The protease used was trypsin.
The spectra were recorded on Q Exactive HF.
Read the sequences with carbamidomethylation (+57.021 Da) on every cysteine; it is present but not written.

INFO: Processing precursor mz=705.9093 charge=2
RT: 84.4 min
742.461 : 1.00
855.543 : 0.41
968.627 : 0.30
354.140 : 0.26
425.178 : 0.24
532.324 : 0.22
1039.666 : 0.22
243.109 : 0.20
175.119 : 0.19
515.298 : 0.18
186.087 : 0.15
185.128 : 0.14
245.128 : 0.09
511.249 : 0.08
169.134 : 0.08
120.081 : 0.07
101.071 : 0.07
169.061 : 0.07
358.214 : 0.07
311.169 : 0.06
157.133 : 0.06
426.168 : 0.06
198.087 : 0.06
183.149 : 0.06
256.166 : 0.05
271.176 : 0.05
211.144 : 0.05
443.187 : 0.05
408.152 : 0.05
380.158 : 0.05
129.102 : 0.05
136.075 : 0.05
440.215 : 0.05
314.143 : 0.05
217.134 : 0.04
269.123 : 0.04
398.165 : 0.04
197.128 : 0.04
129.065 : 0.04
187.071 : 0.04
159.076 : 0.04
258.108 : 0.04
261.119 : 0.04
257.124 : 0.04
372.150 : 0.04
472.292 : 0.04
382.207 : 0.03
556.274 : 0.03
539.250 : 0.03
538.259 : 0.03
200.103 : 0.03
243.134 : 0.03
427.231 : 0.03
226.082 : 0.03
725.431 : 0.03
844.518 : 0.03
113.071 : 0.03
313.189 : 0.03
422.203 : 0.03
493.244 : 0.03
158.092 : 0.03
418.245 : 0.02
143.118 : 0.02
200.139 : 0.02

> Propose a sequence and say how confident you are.
EGGQALLPIPFLR
ID confidence: 99%

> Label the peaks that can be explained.
175.119,y1
532.324,y4
742.461,y6
855.543,y7
968.627,y8
1039.666,y9
187.071,b2
372.150,b4
443.187,b5
556.274,b6
158.092,y1-NH3
271.176,y2-NH3
418.245,y3-NH3
515.298,y4-NH3
725.431,y6-NH3
169.061,b2-H2O
226.082,b3-H2O
354.140,b4-H2O
425.178,b5-H2O
538.259,b6-H2O
539.250,b6-NH3
159.076,a2
157.133,internal AL-CO
183.149,internal LP-CO
185.128,internal AL
186.087,internal GQ
200.103,internal QA
211.144,internal LP
217.134,internal PF-CO
243.109,internal GGQ
245.128,internal PF
257.124,internal GQA
313.189,internal QAL
314.143,internal GGQA
358.214,internal IPF
101.071,Q immonium
120.081,F immonium

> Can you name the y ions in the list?
y1, y4, y6, y7, y8 and y9.